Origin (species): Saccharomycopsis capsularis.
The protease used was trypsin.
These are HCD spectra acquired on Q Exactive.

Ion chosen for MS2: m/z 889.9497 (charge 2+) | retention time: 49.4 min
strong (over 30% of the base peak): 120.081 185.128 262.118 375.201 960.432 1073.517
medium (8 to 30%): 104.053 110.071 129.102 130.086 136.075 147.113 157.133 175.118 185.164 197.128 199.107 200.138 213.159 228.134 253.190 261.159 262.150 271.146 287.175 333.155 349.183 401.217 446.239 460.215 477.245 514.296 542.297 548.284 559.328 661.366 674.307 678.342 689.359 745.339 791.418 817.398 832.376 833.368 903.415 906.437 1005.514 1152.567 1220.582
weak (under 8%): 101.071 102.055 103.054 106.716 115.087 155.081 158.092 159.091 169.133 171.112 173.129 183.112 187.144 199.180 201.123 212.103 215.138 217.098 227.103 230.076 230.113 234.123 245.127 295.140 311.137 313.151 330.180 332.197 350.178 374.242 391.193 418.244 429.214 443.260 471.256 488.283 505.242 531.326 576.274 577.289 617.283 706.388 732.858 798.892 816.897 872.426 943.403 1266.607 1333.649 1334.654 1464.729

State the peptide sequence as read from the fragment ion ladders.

The precursor ion (m/z 889.9497, charge 2+) has a neutral mass of 1777.885 Da.

We read the y series from the C-terminus, starting from water plus a proton (19.018):
y1 175.118: +156.100 = R
y2 262.150: +87.032 = S
y3 391.193: +129.043 = E
y5 617.283: +226.090 = a gap that could be E + P
y6 674.307: +57.024 = G
y7 745.339: +71.032 = A
y8 832.376: +87.037 = S
y9 903.415: +71.039 = A
y10 960.432: +57.017 = G
y11 1073.517: +113.085 = L/I
y12 1220.582: +147.065 = F
y13 1333.649: +113.067 = L/I
What remains between the final y ion and the whole peptide (MH+)? 445.24 = a gap, left open

Stepping through the b ions from the N-terminus, beginning from a proton (1.007):
b2 185.128: +184.121 = a gap that could be A + L/I
b3 332.197: +147.069 = F
b4 446.239: +114.042 = N
b5 559.328: +113.089 = L/I
b6 706.388: +147.060 = F

Together the steps give (184.121 Da)FNLFLGASAG(226.090 Da)ESR, with each open stretch written as its mass. L = Leu or Ile.

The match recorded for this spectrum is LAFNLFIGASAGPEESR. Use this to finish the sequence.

184.121 Da is LA, whose residues add up to 184.121.
226.090 Da is PE, whose residues add up to 226.095.
Whole peptide: calculated 1777.900 Da, measured 1777.885.

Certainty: high, 90%
Peak assignments:
102.06: immonium E
120.08: immonium F
155.08: internal GP
157.13: a2
158.09: y1-NH3
171.11: internal IG
175.12: y1
185.13: b2
199.11: internal PE-CO
200.14: internal NL-CO
212.10: internal ASA-H2O
227.10: internal PE
228.13: internal NL
230.11: internal ASA
234.12: internal FN-CO
245.13: y2-NH3
261.16: internal LF
262.12: internal FN
262.15: y2
313.15: internal SAGP
332.20: b3
333.16: internal AFN
374.24: internal LFI
375.20: internal FNL
391.19: y3
418.24: a4
429.21: b4-NH3
446.24: b4
488.28: internal NLFI
531.33: a5
542.30: b5-NH3
559.33: b5
617.28: y5
674.31: y6
689.36: b6-NH3
706.39: b6
745.34: y7
832.38: y8
903.42: y9
943.40: y10-NH3
960.43: y10
1073.52: y11
1220.58: y12
1333.65: y13
1334.65: y13 13C